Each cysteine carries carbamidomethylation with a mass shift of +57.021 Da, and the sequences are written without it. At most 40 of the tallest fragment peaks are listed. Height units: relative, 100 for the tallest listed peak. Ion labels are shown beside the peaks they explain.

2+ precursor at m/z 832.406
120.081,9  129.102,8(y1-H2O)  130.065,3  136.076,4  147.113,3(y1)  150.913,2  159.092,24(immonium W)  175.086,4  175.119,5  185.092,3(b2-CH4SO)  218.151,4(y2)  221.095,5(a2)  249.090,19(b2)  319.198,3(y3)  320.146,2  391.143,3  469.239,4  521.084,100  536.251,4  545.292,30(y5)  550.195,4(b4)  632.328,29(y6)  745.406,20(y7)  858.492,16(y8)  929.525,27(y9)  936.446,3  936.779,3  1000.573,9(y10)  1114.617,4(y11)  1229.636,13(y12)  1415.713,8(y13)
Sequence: M[Oxidation]TWDNAALLSPETAK
Conf.: high
Runners-up: none in contention
Mods: oxidation on M1; Elemental formula: C72H114N18O25S; Calculated mass: 1662.7923 Da; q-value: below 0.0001; Protein: Molybdopterin oxidoreductase, iron-sulfur binding subunit (MXAN_6079, Q1CZF9); Position in protein: 657-671

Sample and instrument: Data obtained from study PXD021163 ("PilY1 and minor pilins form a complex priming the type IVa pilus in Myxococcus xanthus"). Sample origin: Myxococcus xanthus DK 1622. Recorded for this sample: strain: DK1622 derivative. The sample was digested using trypsin. The data come from Q Exactive.